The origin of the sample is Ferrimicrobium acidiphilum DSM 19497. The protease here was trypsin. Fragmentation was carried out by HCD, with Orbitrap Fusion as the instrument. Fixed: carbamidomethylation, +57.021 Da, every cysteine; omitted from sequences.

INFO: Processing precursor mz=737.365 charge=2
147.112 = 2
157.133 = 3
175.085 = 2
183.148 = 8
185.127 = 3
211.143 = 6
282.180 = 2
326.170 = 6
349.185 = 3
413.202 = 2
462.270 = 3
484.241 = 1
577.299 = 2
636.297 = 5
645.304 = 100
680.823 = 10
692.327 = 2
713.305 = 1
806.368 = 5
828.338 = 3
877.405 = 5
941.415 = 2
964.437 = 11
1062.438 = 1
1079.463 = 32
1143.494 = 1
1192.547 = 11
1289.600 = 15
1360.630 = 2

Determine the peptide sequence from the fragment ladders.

The precursor ion (m/z 737.365, charge 2+) has a neutral mass of 1472.715 Da.

From a start of water plus a proton (19.018), the y ions read from the C-terminal end:
y1 147.112: +128.094 = K
y ion 349.185: +202.073 = a gap consistent with A + M, or D + S
y ion 462.270: +113.085 = L/I
y ion 577.299: +115.029 = D
y ion 692.327: +115.028 = D
y ion 806.368: +114.041 = N
y ion 877.405: +71.037 = A
y ion 964.437: +87.032 = S
y ion 1079.463: +115.026 = D
y ion 1192.547: +113.084 = L/I
y ion 1289.600: +97.053 = P
y ion 1360.630: +71.030 = A
What remains between the final y ion and the whole peptide (MH+)? 113.09 = L/I

The b series is read from the N-terminus and starts from a proton (1.007):
b2 185.127: +184.120 = a gap consistent with A + L/I
b3 282.180: +97.053 = P

What the steps support is LAPLDSANDDL[gap 202.073]K; they leave the rest open. Leu and Ile weigh the same, so both are written L.

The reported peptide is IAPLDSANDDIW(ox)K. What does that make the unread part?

202.073: W(ox), 202.074 by calculation
Peptide mass: 1472.715 Da (calculated).

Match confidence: 90%
Labelled peaks:
147.11	y1
157.13	a2
183.15	internal PL-CO
185.13	b2
211.14	internal PL
282.18	b3
326.17	internal PLD
349.19	y2
413.20	internal PLDS
462.27	y3
484.24	internal PLDSA
577.30	y4
636.30	y11-H2O 2+
645.30	y11 2+
680.82	y12 2+
692.33	y5
806.37	y6
877.41	y7
964.44	y8
1062.44	y9-NH3
1079.46	y9
1192.55	y10
1289.60	y11
1360.63	y12